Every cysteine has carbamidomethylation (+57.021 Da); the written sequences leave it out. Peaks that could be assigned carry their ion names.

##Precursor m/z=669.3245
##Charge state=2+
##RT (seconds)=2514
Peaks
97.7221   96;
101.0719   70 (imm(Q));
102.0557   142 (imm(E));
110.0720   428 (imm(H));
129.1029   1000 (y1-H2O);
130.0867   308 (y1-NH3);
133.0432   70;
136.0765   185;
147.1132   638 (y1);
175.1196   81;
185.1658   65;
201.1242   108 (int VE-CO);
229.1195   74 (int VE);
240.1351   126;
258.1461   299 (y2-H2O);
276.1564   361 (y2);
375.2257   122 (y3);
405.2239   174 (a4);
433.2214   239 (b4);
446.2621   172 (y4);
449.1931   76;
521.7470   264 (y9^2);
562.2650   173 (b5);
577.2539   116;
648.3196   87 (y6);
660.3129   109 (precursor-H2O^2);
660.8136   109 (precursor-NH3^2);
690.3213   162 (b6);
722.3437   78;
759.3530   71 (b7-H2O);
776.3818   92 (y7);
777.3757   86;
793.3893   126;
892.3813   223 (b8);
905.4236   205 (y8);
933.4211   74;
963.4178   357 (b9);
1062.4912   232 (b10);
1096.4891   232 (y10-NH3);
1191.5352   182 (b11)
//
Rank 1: (-17.03)-QLAHEQSDAVEK, secure, 99%
Mods: cyclisation to pyroglutamate on the N-terminus
Calculated monoisotopic mass: 1336.6259 Da
Precursor error: +6.4 ppm
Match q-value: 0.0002
Protein match: Dolichyl-diphosphooligosaccharide--protein glycosyltransferase subunit 1 (NEMVEDRAFT_v1g241029, A7RVR9)
Organism: Nematostella vectensis
Residues the ladder does not order: Q1-A3, S7-D8

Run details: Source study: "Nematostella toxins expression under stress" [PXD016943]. Organism of origin: Nematostella vectensis. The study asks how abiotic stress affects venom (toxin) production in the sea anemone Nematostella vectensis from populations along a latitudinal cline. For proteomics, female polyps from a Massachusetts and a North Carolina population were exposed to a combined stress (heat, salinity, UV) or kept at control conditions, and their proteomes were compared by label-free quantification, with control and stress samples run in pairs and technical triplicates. Conditions of this sample: material: whole polyps (3 females pooled); strain: North Carolina population; treatment: control (20 °C, normal conditions). Digestion protease: trypsin. Precursors were fragmented using HCD; instrument: Q Exactive.